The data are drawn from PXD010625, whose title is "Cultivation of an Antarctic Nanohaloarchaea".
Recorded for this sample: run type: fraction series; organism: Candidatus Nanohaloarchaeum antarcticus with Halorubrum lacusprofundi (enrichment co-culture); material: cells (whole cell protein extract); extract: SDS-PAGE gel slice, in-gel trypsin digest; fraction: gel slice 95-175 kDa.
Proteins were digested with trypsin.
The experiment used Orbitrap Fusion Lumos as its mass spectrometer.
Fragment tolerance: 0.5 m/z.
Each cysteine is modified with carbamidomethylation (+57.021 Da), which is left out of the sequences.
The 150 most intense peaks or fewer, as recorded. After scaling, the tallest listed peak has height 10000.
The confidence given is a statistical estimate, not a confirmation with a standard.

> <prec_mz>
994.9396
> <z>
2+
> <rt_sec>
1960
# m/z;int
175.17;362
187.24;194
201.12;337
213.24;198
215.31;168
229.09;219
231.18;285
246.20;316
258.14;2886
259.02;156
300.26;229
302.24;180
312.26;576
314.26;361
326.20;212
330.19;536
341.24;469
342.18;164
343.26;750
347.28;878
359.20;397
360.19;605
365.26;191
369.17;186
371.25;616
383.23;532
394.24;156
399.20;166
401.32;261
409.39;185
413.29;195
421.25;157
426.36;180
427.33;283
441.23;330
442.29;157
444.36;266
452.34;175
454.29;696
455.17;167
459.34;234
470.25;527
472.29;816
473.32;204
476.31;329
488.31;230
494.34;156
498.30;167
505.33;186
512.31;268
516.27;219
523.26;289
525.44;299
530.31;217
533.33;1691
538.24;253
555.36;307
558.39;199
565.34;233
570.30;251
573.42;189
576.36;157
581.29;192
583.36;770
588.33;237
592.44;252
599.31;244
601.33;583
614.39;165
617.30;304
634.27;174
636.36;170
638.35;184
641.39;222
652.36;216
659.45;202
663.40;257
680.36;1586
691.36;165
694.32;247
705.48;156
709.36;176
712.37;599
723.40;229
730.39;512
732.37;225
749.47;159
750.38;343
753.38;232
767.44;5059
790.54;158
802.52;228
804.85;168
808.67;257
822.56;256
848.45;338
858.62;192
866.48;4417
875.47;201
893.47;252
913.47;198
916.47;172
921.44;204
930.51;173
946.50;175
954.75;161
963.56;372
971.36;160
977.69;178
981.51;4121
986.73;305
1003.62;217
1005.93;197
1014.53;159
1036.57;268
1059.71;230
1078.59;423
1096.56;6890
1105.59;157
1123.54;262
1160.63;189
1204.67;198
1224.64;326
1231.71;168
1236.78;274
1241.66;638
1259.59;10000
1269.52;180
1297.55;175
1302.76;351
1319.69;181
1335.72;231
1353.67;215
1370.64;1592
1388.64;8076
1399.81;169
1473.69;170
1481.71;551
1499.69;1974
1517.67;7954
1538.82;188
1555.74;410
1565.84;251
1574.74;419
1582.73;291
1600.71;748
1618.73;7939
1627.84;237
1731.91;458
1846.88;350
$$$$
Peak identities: 175.17 [y1] | 229.09 [y2-NH3] | 246.20 [y2] | 258.14 [b3] | 330.19 [y3-NH3] | 343.26 [a4] | 347.28 [y3] | 371.25 [b4] | 444.36 [a5] | 454.29 [b5-H2O] | 455.17 [b5-H2O isotope] | 459.34 [y4-NH3] | 472.29 [b5] | 473.32 [b5 isotope] | 476.31 [y4] | 516.27 [y5-NH3] | 533.33 [y5] | 583.36 [b6-H2O] | 601.33 [b6] | 663.40 [y6-NH3] | 680.36 [y6] | 712.37 [b7-H2O] | 730.39 [b7] | 767.44 [y7] | 848.45 [y8-H2O] | 866.48 [y8] | 875.47 [b8-H2O] | 893.47 [b8] | 963.56 [y9-H2O] | 981.51 [y9] | 1078.59 [y10-H2O] | 1096.56 [y10] | 1123.54 [b10] | 1241.66 [y11-H2O] | 1259.59 [y11] | 1370.64 [y12-H2O] | 1388.64 [y12] | 1499.69 [y13-H2O] | 1517.67 [y13] | 1600.71 [y14-H2O] | 1618.73 [y14] | 1731.91 [y15] | 1846.88 [y16]
Candidate: AADLTEEYDDVSFGETAR
Estimated probability: 0.99
Modified residues: none | Formula: C84H125N21O35 | Calculated mass: 1987.8647 Da | Intensity explained: 75% | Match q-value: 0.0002 | Observed mass: 1987.865 Da